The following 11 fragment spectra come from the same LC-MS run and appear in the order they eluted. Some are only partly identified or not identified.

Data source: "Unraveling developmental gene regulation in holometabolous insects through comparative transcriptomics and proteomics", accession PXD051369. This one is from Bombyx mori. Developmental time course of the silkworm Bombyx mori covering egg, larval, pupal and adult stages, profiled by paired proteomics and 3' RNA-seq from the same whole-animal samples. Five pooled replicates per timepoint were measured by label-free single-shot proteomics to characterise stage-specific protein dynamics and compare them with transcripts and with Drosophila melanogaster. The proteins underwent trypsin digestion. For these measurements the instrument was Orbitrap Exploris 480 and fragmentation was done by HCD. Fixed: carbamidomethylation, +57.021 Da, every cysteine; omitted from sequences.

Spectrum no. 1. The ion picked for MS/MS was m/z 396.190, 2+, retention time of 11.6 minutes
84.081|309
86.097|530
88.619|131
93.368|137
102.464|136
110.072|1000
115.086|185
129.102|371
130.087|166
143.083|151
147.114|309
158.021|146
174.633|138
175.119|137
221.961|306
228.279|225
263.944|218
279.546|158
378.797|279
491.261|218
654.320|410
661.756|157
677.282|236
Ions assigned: none
Peptide: not identified

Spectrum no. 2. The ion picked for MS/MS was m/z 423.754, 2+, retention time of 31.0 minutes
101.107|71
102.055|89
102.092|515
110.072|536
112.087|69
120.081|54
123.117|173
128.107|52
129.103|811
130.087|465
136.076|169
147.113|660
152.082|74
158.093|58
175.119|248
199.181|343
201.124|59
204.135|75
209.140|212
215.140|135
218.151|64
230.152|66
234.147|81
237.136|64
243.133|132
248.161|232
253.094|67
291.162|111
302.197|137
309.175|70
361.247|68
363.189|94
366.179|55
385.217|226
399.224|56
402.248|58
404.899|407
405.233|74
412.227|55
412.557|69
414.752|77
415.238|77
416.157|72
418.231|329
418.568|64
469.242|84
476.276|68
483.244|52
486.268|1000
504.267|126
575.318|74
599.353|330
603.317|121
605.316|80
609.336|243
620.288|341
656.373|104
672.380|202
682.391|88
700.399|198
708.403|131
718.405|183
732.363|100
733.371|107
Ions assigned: 147.113: y1+ +K, 248.161: y2+ +T, 361.247: y3+ +I, 476.276: y4+ +D, 486.268: b4+, 599.353: b5+ +I, 700.399: b6+ +T, 129.103: y1-H2O+, 130.087: y1-NH3+, 230.152: y2-H2O+, 469.242: b4-NH3+, 682.391: b6-H2O+, 414.752: precursor-H2O++, 101.107: imm(K), 112.087: imm(R-NH3)
Peptide: RLTDITK
Estimated confidence: 70%

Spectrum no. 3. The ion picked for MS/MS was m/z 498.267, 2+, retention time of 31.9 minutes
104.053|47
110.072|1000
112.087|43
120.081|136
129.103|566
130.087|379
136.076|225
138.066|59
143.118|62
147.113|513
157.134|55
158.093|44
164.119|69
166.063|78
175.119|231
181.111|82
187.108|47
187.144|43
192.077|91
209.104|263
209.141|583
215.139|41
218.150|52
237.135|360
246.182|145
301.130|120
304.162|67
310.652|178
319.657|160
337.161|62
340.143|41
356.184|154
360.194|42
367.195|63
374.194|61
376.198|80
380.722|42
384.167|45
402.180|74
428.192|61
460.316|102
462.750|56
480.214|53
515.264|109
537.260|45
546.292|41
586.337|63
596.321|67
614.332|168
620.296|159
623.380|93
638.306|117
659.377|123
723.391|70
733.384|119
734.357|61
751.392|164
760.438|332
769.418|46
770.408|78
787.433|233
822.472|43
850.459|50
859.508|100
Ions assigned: 175.119: y1+ +R, 304.162: y2+ +E, 546.292: y4+ +LE, 659.377: y5+ +L, 787.433: y6+ +Q, 462.750: y7++ +H, 209.104: b2+ +AH, 337.161: b3+ +Q, 158.093: y1-NH3+, 769.418: y6-H2O+, 770.408: y6-NH3+, 181.111: a2+, 110.072: imm(H), 112.087: imm(R-NH3)
Peptide: AHQLLEER
Estimated confidence: 95%
Formula: C42H70N14O14
Theoretical neutral mass: 994.5196 Da
Explained intensity: 26%
Bond coverage: 6 of 7
Protein's organism: Bombyx mori

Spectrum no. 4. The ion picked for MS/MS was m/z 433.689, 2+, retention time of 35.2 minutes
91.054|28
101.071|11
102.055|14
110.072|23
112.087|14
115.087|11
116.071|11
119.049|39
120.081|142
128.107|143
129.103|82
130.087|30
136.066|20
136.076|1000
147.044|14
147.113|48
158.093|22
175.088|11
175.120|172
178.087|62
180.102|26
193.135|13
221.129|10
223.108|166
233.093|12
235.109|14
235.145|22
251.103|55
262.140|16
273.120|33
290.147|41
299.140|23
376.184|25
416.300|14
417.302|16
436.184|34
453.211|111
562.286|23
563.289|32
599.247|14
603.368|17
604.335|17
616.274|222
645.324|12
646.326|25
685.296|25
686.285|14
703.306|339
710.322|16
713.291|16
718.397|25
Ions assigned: none
Peptide: no peptide assigned

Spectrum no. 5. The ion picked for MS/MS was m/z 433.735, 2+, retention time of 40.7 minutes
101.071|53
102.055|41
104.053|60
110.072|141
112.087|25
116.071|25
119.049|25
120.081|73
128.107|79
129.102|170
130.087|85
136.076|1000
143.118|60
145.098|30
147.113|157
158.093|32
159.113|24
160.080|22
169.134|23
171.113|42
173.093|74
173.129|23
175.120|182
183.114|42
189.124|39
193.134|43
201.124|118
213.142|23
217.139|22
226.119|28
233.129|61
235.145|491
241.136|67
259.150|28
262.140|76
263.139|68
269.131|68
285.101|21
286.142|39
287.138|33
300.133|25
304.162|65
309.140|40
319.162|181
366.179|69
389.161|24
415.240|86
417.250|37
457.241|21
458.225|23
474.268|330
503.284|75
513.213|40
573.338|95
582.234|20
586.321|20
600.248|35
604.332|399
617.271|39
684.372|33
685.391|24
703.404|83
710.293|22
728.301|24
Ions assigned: 147.113: y1+ +K, 262.140: y2+ +D, 319.162: y3+ +G, 503.284: y5+ +AL, 604.332: y6+ +T, 703.404: y7+ +V, 263.139: b2+ +YV, 129.102: y1-H2O+, 130.087: y1-NH3+, 586.321: y6-H2O+, 685.391: y7-H2O+, 235.145: a2+, 143.118: int(LG-CO), 145.098: int(TA-CO), 171.113: int(LG), 173.093: int(TA), 173.129: int(VT-CO), 183.114: int(VT-H2O), 201.124: int(VT), 286.142: int(LGD), 136.076: imm(Y)
Peptide: YVTALGDK
Estimated confidence: 90%
Formula: C39H63N9O13
Theoretical neutral mass: 865.4545 Da
Explained intensity: 59%
Bond coverage: 6 of 7
Probable second peptide in the scan: DIHM[+15.9949]SQVGLER, charge 3, m/z 434.22; its peaks: 175.120: y1+, 304.162: y2+, 366.179: b3+, 417.250: y3+, 474.268: y4+, 513.213: b4+, 573.338: y5+, 600.248: b5+, 728.301: b6+

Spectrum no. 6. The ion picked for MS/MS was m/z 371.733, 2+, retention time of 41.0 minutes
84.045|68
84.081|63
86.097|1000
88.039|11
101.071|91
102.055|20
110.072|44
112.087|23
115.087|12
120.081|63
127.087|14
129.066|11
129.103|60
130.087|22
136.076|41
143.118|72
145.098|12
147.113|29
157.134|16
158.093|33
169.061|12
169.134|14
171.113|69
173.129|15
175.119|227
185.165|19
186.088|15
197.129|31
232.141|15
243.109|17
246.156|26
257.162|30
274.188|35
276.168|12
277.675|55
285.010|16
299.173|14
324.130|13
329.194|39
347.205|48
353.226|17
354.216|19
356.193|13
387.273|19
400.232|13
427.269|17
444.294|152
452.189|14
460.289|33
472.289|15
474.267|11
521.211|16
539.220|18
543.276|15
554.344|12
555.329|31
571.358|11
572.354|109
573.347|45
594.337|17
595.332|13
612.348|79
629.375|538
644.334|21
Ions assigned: 175.119: y1+ +R, 274.188: y2+ +V, 387.273: y3+ +L, 444.294: y4+ +G, 572.354: y5+ +Q, 629.375: y6+ +G, 171.113: b2+ +IG, 299.173: b3+ +Q, 356.193: b4+ +G, 158.093: y1-NH3+, 257.162: y2-NH3+, 427.269: y4-NH3+, 555.329: y5-NH3+, 612.348: y6-NH3+, 143.118: a2+, 186.088: int(GQ), 243.109: int(GQG), 84.045: imm(Q-NH3), 86.097: imm(L/I), 101.071: imm(Q), 112.087: imm(R-NH3)
Peptide: IGQGLVR
Estimated confidence: 90%
Formula: C32H59N11O9
Theoretical neutral mass: 741.4497 Da
Explained intensity: 72%
Bond coverage: 6 of 6

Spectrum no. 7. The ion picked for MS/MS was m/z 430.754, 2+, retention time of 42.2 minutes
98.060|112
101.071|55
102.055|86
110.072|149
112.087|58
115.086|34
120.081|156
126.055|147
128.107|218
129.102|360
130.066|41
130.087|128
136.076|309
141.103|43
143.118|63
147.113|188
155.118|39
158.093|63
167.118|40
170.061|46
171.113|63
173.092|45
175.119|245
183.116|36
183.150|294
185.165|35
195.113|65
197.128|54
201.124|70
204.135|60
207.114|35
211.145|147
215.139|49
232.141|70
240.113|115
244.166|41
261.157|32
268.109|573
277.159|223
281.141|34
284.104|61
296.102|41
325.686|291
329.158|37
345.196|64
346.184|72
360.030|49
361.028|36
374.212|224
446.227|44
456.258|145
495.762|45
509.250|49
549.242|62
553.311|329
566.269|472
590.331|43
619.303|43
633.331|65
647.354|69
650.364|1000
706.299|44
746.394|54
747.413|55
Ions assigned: 175.119: y1+ +R, 456.258: y4+ +PSP, 553.311: y5+ +P, 277.159: y5++, 650.364: y6+ +P, 325.686: y6++, 747.413: y7+ +P, 374.212: y7++, 211.145: b2+ +LP, 158.093: y1-NH3+, 633.331: y6-NH3+, 183.150: a2+, 112.087: imm(R-NH3)
Peptide: LPPPPSPR
Estimated confidence: 80%

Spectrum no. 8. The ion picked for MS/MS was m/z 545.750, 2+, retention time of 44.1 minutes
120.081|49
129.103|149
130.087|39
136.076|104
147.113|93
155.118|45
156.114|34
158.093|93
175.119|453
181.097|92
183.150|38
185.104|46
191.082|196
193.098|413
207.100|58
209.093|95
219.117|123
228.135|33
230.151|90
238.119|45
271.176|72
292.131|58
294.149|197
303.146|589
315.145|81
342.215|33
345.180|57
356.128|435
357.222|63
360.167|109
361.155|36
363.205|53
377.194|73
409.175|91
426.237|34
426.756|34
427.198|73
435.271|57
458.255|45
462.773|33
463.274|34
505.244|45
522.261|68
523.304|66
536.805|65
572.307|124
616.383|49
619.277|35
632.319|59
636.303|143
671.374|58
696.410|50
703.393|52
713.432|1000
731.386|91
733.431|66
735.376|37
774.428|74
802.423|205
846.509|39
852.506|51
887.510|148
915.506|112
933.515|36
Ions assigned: none
Peptide: unidentified

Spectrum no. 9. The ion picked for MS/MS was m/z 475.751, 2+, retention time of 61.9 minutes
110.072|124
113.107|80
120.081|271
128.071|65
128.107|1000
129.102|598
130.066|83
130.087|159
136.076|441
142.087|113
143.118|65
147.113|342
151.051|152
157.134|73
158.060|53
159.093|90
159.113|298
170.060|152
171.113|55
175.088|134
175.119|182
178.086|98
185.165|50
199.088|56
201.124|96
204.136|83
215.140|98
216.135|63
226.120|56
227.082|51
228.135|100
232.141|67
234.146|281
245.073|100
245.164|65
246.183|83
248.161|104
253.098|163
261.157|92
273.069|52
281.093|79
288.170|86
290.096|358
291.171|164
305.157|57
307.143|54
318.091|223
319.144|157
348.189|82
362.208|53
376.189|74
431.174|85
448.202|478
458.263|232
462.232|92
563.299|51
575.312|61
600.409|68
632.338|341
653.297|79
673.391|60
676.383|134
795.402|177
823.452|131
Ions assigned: none
Peptide: none found

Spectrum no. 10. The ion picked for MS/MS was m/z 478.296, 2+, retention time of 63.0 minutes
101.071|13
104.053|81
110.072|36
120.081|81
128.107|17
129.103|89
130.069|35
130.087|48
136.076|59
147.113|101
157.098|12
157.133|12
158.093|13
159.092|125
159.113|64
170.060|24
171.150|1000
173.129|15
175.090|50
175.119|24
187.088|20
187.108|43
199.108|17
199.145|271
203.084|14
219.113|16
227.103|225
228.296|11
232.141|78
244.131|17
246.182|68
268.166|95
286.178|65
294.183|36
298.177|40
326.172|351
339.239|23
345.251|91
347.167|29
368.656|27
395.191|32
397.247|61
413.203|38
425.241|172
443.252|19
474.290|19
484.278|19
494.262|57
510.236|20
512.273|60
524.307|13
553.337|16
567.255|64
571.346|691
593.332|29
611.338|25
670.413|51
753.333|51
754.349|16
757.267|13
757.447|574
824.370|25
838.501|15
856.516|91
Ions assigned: 147.113: y1+ +K, 246.182: y2+ +V, 345.251: y3+ +V, 474.290: y4+ +E, 571.346: y5+ +P, 670.413: y6+ +V, 757.447: y7+ +S, 856.516: y8+ +V, 199.145: b2+ +VV, 286.178: b3+ +S, 611.338: b6+ +VPE, 129.103: y1-H2O+, 130.087: y1-NH3+, 553.337: y5-H2O+, 838.501: y8-H2O+, 268.166: b3-H2O+, 593.332: b6-H2O+, 171.150: a2+, 159.113: int(VS-CO), 187.108: int(VS), 199.108: int(PE-CO), 227.103: int(PE), 326.172: int(VPE), 413.203: int(SVPE), 425.241: int(VPEV)
Peptide: VVSVPEVVK
Estimated confidence: 99%
Formula: C44H78N10O13
Theoretical neutral mass: 954.5750 Da
Explained intensity: 76%
Bond coverage: 8 of 8

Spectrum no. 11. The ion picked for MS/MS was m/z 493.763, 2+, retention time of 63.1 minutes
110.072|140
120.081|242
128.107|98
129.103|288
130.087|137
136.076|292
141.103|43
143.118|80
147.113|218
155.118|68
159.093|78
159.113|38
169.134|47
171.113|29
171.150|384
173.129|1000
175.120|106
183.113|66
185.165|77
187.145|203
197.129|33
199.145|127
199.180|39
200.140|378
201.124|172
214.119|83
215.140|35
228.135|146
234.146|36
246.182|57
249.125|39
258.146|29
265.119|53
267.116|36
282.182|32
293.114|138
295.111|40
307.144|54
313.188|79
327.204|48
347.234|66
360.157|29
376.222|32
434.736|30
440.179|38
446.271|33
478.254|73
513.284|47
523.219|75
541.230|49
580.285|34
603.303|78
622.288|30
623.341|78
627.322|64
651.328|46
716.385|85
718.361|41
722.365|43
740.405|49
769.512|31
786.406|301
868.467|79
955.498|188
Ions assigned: 147.113: y1+ +K, 246.182: y2+ +V, 347.234: y3+ +T, 623.341: y5+ +EF, 786.406: y6+ +Y, 201.124: b2+ +TV, 129.103: y1-H2O+, 130.087: y1-NH3+, 183.113: b2-H2O+, 622.288: b5-H2O+, 173.129: a2+, 440.179: int(YEF), 541.230: int(YEFT), 120.081: imm(F), 136.076: imm(Y)
Peptide: TVYEFTVK
Estimated confidence: 85%
Formula: C47H71N9O14
Theoretical neutral mass: 985.5120 Da
Explained intensity: 44%
Bond coverage: 5 of 7
Protein's organism: Bombyx mori